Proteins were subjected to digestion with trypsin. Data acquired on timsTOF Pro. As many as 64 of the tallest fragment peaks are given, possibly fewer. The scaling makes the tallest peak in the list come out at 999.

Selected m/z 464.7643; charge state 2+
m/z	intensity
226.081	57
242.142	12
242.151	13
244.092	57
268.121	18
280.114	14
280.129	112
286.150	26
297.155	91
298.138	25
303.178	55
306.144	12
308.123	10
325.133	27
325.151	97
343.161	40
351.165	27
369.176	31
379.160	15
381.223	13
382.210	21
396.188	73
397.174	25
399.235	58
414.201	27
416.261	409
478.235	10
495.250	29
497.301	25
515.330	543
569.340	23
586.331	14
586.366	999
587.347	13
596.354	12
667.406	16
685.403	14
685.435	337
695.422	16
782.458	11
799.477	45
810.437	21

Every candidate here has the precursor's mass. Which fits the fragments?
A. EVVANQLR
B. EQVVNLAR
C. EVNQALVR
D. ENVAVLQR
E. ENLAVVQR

D; ENVAVLQR.

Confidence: 0.99
Fragment annotation: y5 586.366 | y4 515.330 | y3 416.261 | y6 685.435 | b3-H2O 325.151 | b4-H2O 396.188 | y3-NH3 399.235 | b2-H2O 226.081 | b2 244.092 | y2 303.178 | y7 799.477 | b3 343.161 | b4 414.201 | y2-NH3 286.150 | b4-NH3 397.174 | y5-NH3 569.340 | int. LQ 242.151 | y7-NH3 782.458